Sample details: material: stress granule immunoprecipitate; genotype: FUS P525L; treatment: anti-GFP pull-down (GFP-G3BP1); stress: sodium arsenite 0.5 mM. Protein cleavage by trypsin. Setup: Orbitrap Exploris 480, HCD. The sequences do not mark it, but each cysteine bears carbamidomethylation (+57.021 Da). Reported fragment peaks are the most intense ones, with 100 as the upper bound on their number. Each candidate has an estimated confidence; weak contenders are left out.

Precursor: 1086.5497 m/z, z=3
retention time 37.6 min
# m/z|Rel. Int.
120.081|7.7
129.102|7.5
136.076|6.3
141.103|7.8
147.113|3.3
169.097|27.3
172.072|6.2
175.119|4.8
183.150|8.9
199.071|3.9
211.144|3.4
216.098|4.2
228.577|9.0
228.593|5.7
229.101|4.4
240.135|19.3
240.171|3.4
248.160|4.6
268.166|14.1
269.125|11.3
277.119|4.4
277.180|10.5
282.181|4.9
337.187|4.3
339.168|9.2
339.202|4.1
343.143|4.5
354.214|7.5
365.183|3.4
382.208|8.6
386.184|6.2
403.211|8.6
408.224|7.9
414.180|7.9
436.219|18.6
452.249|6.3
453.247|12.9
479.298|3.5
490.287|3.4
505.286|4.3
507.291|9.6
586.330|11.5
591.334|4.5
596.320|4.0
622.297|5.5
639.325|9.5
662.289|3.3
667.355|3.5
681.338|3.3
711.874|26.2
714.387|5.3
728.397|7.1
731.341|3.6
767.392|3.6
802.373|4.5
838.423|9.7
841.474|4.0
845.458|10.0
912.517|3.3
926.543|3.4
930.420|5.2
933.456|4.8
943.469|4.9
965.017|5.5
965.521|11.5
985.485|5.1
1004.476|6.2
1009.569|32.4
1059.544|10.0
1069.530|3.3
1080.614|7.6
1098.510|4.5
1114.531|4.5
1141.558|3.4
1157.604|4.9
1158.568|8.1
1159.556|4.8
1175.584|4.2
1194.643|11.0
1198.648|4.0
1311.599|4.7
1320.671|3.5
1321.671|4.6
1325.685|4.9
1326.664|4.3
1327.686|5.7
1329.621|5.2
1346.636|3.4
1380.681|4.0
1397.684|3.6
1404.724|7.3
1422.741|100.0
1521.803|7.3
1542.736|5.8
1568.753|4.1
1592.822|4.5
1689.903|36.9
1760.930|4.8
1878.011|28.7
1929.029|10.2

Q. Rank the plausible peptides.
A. GNPLAWQAFESQPAAPAVPMNAPALHTLETK
Match probability: 99%
Also possible: none close

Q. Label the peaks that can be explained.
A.
1422.741,y13
1689.903,y16
1009.569,y9
169.097,int. PA
711.874,y13²⁺
240.135,int. PAA
436.219,b5-NH3
268.166,int. PAV
453.247,b5
965.521,y19²⁺ isotope
269.125,b3
1194.643,y11
1929.029,y19
845.458,y16²⁺
838.423,b8
507.291,int. PAAPAV
639.325,b6
183.150,int. PL-CO
382.208,b4
408.224,int. PAAPA
414.180,int. PMNA
141.103,int. PA-CO
120.081,imm(F)
1080.614,y10
129.102,y1-H2O
354.214,a4
1521.803,y14
1404.724,y13-H2O
728.397,y6
386.184,int. AWQ
172.072,b2
622.297,b6-NH3
965.017,y19²⁺
1329.621,b12
985.485,b9
282.181,int. PLA
1325.685,y12
1760.930,y17
1311.599,b12-H2O
248.160,y2
343.143,int. PMN
1114.531,b10
591.334,y5
277.119,int. FE
229.101,int. PM
337.187,int. PAAP
505.286,y9²⁺
216.098,int. SQ
1568.753,b15
339.202,int. APAV
841.474,y7
596.320,int. PLAWQ
767.392,b7
667.355,int. PLAWQA
365.183,b4-NH3
490.287,y4
211.144,int. PL
912.517,y8
147.113,y1